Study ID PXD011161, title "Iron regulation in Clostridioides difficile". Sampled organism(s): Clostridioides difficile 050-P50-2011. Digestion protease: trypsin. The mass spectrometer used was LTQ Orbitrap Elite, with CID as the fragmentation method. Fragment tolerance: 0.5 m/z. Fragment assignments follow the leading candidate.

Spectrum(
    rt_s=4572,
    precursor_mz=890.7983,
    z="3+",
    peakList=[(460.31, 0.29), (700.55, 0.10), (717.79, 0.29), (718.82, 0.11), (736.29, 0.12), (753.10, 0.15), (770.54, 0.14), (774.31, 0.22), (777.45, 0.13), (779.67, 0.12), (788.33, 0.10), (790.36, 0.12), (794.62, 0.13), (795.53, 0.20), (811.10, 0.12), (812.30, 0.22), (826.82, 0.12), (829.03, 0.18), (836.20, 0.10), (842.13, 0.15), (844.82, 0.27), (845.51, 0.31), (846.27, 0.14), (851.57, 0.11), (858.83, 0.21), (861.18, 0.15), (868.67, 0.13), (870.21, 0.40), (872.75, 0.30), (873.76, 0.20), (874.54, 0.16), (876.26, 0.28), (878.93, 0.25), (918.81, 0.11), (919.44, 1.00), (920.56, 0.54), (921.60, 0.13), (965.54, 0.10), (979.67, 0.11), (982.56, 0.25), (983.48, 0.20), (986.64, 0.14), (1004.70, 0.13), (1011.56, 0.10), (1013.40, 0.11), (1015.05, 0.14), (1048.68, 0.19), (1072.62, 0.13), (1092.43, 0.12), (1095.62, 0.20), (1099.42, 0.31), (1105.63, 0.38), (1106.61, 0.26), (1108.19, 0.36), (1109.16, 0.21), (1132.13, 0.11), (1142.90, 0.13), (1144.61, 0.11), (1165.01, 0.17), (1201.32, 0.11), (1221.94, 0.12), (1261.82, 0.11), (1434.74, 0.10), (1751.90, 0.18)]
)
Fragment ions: {"919.44": "y8+", "460.31": "y8++", "1105.63": "y10+", "753.10": "y14++", "788.33": "y15++", "844.82": "y16++", "979.67": "y19++", "1015.05": "y20++", "1108.19": "y22++", "1221.94": "y24++", "982.56": "b10+", "1095.62": "b11+", "1751.90": "b18+", "965.54": "b10-NH3+", "1434.74": "b15-H2O+", "812.30": "b8+ or b17++", "920.56": "y8+ iso1", "983.48": "b10+ iso1", "1106.61": "y10+ iso1"}
Putative peptide: EVNIGEAVGIIAAQSIGEPGTQLTM[Oxidation]R - fairly high
Calculated monoisotopic mass: 2669.3694 Da
Mass error: +1.4 ppm
Bond coverage: 9 of 25
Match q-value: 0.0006
Protein's organism: Clostridioides difficile